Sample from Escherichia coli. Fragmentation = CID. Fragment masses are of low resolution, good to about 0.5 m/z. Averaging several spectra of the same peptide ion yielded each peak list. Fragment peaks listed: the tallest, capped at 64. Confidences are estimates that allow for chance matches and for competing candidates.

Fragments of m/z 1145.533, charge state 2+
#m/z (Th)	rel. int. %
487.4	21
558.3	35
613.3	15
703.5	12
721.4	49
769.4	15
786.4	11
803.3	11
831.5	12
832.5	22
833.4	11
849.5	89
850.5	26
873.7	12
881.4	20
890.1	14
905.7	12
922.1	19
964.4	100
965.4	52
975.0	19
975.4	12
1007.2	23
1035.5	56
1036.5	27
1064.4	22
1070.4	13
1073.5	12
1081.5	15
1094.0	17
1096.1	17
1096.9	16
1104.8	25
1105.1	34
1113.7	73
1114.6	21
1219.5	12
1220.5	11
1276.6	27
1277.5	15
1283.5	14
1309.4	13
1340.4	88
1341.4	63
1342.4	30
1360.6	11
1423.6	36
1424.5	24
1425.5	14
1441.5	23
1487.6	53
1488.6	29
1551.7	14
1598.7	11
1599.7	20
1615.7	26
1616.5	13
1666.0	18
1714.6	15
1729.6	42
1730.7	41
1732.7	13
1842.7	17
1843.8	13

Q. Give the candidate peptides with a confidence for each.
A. YNGILNQM[Oxidation]GM[Oxidation]TADQYAQALR
Confidence: 99%

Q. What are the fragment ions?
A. 487.4 -> y4; 558.3 -> y5; 721.4 -> y6; 849.5 -> y7; 964.4 -> y8; 1035.5 -> y9; 1283.5 -> y11; 1340.4 -> y12; 1487.6 -> y13; 1615.7 -> y14; 1729.6 -> y15; 1842.7 -> y16; 922.1 -> y16++; 803.3 -> b7; 1441.5 -> b13; 1732.7 -> b15; 831.5 -> y7-H2O; 1598.7 -> y14-NH3; 786.4 -> b7-NH3; 1309.4 -> b12-NH3; 1423.6 -> b13-H2O; 1551.7 -> b14-H2O; 1714.6 -> b15-H2O; 1007.2 -> y18++ or b9; 850.5 -> y7 M+1; 965.4 -> y8 M+1; 1036.5 -> y9 M+1; 1341.4 -> y12 M+1; 1488.6 -> y13 M+1; 1616.5 -> y14 M+1; 1730.7 -> y15 M+1; 1843.8 -> y16 M+1

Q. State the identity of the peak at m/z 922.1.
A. What appears at m/z 922.1 is y16++, namely the last 16 residues (LNQMGMTADQYAQALR), charge 2+.